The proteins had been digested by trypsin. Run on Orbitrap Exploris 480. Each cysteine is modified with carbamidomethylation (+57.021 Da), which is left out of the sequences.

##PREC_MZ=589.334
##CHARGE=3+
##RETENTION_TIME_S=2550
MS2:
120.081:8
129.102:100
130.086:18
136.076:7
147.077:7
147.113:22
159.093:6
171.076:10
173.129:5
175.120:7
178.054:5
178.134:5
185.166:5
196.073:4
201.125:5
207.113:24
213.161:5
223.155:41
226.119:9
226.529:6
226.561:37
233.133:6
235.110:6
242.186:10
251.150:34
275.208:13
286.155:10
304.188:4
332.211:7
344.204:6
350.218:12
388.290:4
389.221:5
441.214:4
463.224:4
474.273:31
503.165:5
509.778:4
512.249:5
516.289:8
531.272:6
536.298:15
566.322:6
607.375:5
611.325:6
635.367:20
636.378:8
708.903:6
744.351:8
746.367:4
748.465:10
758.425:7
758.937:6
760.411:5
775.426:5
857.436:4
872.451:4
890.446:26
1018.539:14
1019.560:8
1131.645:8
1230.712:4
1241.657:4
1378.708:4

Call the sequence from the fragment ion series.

Neutral mass 1764.980 Da (precursor m/z 589.334, 3+).

For the y series, read from the C-terminus and start from water plus a proton (19.018):
y1 147.113: +128.095 = K
y2 275.208: +128.095 = K
y3 388.290: +113.082 = L/I
y(n) 775.426: +387.136 = a gap (residues unknown)
y(n) 890.446: +115.020 = D
y(n) 1018.539: +128.093 = K
Intact peptide (MH+) less the final y ion: 747.45 = a gap (residues unknown)

The b series goes from the N-terminus, and its starting value is a proton (1.007):
b2 251.150: +250.143 = a gap consistent with H + L/I
b3 350.218: +99.068 = V
b4 536.298: +186.080 = W
b5 635.367: +99.069 = V
b(n) 1378.708: +743.341 = a gap (residues unknown)
The gap from the last b ion to the whole peptide (MH+, less water) is 369.27, which corresponds to a gap (residues unknown)

Across the two ladders, b 635.367 to the complement of y 1018.539: 113.09 = L/I

So far the sequence reads {250.143}VWVLKD{387.136}LKK, with masses in place of the unread parts. L stands for leucine or isoleucine, which have the same mass.

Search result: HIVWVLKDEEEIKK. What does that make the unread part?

HI weighs 250.143, for the gap of 250.143.
EEE weighs 387.128, for the gap of 387.136.
Total: 1764.977 Da calculated, 1764.980 Da from the precursor.

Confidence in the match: secure, 99%
Peaks accounted for: 147.113 (y1), 275.208 (y2), 388.290 (y3), 775.426 (y6), 890.446 (y7), 1018.539 (y8), 509.778 (y8^2), 1131.645 (y9), 566.322 (y9^2), 1230.712 (y10), 708.903 (y11^2), 758.425 (y12^2), 251.150 (b2), 350.218 (b3), 536.298 (b4), 635.367 (b5), 1378.708 (b11), 129.102 (y1-H2O), 130.086 (y1-NH3), 872.451 (y7-H2O), 332.211 (b3-H2O), 223.155 (a2), 607.375 (a5), 503.165 (int. DEEE), 159.093 (imm W)